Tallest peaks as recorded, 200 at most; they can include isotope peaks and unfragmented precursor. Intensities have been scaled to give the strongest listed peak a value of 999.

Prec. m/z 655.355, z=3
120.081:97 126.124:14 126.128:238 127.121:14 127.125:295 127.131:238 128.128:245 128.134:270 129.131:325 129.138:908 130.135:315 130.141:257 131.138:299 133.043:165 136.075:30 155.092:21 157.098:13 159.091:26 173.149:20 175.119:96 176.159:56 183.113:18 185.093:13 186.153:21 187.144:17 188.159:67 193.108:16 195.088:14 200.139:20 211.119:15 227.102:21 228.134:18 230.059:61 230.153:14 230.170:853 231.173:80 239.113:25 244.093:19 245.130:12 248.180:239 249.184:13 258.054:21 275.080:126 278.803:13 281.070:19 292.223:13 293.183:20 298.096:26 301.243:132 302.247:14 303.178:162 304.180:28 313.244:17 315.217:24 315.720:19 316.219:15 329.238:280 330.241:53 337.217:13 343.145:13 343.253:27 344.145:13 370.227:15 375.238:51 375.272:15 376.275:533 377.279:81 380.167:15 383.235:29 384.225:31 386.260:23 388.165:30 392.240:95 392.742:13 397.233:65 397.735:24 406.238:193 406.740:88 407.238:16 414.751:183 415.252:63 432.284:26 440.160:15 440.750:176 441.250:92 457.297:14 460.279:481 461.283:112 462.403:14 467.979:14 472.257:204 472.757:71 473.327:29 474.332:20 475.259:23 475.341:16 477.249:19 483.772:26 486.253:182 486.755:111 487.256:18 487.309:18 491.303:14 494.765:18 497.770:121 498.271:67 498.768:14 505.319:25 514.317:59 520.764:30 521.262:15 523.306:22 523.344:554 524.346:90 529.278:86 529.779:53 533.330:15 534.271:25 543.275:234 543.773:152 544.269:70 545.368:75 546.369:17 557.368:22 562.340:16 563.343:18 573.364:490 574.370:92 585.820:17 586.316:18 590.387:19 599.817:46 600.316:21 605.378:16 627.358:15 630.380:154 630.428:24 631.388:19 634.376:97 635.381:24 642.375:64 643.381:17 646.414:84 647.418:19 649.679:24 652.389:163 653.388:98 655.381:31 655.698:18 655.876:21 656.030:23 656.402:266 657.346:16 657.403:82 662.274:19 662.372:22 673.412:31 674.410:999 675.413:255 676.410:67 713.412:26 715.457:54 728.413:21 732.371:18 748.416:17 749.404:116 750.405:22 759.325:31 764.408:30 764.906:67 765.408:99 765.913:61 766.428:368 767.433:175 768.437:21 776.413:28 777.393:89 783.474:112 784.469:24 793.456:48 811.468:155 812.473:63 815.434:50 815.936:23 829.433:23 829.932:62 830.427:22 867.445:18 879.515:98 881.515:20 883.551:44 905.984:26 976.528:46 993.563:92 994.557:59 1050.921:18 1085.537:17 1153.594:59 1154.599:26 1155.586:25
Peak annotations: 376.275: y1+, 523.344: y2+, 652.389: y3+, 766.428: y4+, 879.515: y5+, 993.563: y6+, 1153.594: y7+, 329.238: b1+, 460.279: b2+, 573.364: b3+, 674.410: b4+, 811.468: b5+, 406.238: b5++, 486.253: b6++, 1085.537: b7+, 543.275: b7++, 599.817: b8++, 634.376: y3-H2O+, 748.416: y4-H2O+, 749.404: y4-NH3+, 976.528: y6-NH3+, 793.456: b5-H2O+, 397.233: b5-H2O++, 477.249: b6-H2O++, 534.271: b7-H2O++, 301.243: a1+, 432.284: a2+, 545.368: a3+, 646.414: a4+, 783.474: a5+, 649.679: parent-NH3+++, 200.139: int(NL-CO), 211.119: int(TH-CO), 228.134: int(NL), 239.113: int(TH), 244.093: int(NE), 245.130: int(MI), 275.080: int(C(+57.02)N), 298.096: int(HC(+57.02)), 388.165: int(C(+57.02)NL), 120.081: imm(F), 133.043: imm(C(cam)), 230.170: whole tag, 126.124: reporter, 126.128: reporter, 127.121: reporter, 127.125: reporter, 127.131: reporter, 128.128: reporter, 128.134: reporter, 129.131: reporter, 129.138: reporter, 130.135: reporter, 130.141: reporter, 131.138: reporter, 231.173: whole tag 13C, 302.247: a1+ 13C, 330.241: b1+ 13C, 377.279: y1+ 13C, 397.735: b5-H2O++ 13C, 406.740: b5++ 13C, 407.238: b5++ 13C2, 461.283: b2+ 13C, 486.755: b6++ 13C, 487.256: b6++ 13C2, 524.346: y2+ 13C, 543.773: b7++ 13C, 546.369: a3+ 13C, 574.370: b3+ 13C, 600.316: b8++ 13C, 635.381: y3-H2O+ 13C, 647.418: a4+ 13C, 653.388: y3+ 13C, 675.413: b4+ 13C, 750.405: y4-NH3+ 13C, 767.433: y4+ 13C, 768.437: y4+ 13C2, 812.473: b5+ 13C, 1154.599: y7+ 13C
Candidate: (+229.16)-VMITHC(+57.02)NLNEFK(+229.16), very high
Modified residues: a TMT 6/10/11-plex tag on the N-terminus, carbamidomethylation on C6 and a TMT 6/10/11-plex tag on K12 | Formula: C81[13C]8H144N20[15N]2O23S2 | Monoisotopic mass: 1963.0425 Da | Bonds covered: 11 of 11 | Protein match: N-acetylgalactosaminyltransferase 7 (GALNT7, Q86SF2) | Stretches of unproven order: none

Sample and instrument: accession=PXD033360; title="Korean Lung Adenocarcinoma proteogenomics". The sample under study is from Homo sapiens. For digestion, trypsin was used. Acquired on Q Exactive with HCD.